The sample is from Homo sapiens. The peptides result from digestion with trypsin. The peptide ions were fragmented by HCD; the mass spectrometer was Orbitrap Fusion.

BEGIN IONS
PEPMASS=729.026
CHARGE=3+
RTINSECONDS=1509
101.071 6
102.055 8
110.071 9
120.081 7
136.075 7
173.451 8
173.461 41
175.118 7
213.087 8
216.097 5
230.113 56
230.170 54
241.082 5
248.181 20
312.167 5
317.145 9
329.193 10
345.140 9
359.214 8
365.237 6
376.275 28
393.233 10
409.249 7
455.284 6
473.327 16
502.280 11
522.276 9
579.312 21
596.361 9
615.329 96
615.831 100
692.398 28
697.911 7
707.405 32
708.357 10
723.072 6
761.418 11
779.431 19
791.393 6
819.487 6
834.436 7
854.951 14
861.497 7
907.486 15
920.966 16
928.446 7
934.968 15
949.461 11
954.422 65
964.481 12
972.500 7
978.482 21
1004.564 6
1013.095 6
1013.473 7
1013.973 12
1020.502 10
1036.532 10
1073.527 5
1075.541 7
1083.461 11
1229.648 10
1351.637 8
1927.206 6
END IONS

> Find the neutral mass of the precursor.
M = (m/z − 1.00728) × 3 = 2184.056 Da.

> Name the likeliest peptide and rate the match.
(tmt)-YWLSQEEADK(tmt)C(cam)SPN
Confidence: 99%

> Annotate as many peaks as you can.
101.07	Q immonium
102.06	E immonium
136.08	Y immonium
213.09	y2-NH3
230.11	y2
230.17	tag ion
317.15	y3
345.14	internal SQE
365.24	a1
393.23	b1
579.31	b2
692.40	b3
761.42	b4-H2O
779.43	b4
834.44	y5
854.95	b10 2+
907.49	b5
934.97	b11 2+
949.46	y6
978.48	b12 2+
1020.50	y7
1036.53	b6
1351.64	b9

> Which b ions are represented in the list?
b1, b2, b3, b4, b5, b6, b9, b10, b11 and b12.

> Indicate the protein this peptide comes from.
Sperm microtubule inner protein 6 (SPMIP6, Q8NCR6), residues 87 to 100.

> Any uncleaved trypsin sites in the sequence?
Cleavage did not occur after K10; the total is 1.

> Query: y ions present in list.
y2, y3, y5, y6 and y7.